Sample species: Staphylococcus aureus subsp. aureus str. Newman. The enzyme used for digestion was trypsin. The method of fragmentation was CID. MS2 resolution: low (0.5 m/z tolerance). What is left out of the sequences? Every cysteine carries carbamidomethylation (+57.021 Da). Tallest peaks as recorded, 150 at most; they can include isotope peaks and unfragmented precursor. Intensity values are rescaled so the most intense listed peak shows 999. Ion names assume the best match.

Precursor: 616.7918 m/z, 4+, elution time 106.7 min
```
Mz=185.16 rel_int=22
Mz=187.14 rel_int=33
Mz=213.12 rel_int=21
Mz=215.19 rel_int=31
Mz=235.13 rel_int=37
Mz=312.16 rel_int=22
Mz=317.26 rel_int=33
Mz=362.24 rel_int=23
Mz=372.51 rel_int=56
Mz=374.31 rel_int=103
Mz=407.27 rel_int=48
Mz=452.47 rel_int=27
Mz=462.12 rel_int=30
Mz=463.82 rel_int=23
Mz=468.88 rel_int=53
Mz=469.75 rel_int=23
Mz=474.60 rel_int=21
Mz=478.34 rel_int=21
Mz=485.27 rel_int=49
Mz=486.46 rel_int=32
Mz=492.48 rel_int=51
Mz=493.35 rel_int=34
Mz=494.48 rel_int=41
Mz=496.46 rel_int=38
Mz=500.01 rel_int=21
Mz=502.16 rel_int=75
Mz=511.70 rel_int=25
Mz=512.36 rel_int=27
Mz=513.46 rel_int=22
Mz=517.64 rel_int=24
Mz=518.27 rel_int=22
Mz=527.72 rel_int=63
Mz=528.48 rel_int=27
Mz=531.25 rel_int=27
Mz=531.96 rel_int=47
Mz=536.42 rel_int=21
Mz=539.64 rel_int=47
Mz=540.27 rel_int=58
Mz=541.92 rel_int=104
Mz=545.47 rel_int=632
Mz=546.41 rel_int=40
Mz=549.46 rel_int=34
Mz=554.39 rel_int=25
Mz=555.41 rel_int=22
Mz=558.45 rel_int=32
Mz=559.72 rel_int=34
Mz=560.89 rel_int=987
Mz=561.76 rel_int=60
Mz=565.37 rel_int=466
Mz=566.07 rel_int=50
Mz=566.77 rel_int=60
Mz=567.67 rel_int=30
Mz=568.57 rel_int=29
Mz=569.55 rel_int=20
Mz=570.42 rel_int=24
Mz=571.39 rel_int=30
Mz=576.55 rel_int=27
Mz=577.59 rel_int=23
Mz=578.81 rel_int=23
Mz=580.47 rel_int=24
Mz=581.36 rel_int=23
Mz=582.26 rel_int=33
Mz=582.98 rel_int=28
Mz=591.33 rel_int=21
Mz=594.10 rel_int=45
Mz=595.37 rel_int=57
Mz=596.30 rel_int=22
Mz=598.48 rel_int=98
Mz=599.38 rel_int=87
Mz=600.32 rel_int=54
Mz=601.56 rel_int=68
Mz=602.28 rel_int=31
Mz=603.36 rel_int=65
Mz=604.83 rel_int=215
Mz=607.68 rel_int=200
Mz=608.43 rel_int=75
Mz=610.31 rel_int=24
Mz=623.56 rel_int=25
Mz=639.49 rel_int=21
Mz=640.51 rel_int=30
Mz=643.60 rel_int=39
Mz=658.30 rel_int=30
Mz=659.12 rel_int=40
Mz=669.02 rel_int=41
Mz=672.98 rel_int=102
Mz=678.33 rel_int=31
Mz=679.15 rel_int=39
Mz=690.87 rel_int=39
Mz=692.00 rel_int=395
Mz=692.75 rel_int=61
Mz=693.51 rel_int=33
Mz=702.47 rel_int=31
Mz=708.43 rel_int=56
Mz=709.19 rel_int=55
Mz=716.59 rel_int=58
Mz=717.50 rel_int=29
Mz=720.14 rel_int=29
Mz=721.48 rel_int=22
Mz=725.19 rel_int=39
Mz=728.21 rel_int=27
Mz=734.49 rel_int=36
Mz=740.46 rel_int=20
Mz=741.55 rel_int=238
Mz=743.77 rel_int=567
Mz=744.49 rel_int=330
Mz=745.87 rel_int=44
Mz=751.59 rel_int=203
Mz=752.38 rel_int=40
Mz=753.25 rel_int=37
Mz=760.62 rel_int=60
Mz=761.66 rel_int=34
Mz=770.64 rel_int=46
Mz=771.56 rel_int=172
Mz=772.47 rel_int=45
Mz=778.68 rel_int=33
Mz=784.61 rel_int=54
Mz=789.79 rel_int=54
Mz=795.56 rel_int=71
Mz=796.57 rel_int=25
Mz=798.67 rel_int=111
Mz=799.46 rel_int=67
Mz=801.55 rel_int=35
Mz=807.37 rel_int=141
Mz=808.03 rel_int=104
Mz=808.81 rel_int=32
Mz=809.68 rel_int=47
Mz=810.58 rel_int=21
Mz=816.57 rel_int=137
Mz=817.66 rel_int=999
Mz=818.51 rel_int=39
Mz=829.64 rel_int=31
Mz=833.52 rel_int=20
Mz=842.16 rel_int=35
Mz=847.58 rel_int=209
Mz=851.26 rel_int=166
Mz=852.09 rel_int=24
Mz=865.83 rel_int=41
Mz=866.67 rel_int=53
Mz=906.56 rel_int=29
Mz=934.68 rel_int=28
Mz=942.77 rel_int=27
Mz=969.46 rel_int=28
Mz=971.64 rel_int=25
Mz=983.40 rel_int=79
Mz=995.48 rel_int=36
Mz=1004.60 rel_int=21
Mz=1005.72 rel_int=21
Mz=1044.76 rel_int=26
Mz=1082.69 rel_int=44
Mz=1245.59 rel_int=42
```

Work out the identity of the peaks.
y6 at 734.49; y9(2+) at 560.89; y11(2+) at 692.00; y13(2+) at 798.67; y14(2+) at 847.58; y14(3+) at 565.37; b3 at 374.31; b5 at 658.30; b6 at 771.56; b9 at 1082.69; b9(2+) at 541.92; b11(2+) at 672.98; y12(2+) or y18(3+) at 741.55; b6 iso1 at 772.47

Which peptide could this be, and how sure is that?
IEMHFLPDVYVPCEVCDGKR
Estimated probability: 99%

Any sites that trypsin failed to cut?
Missed cleavages: 1; C-terminal to K19.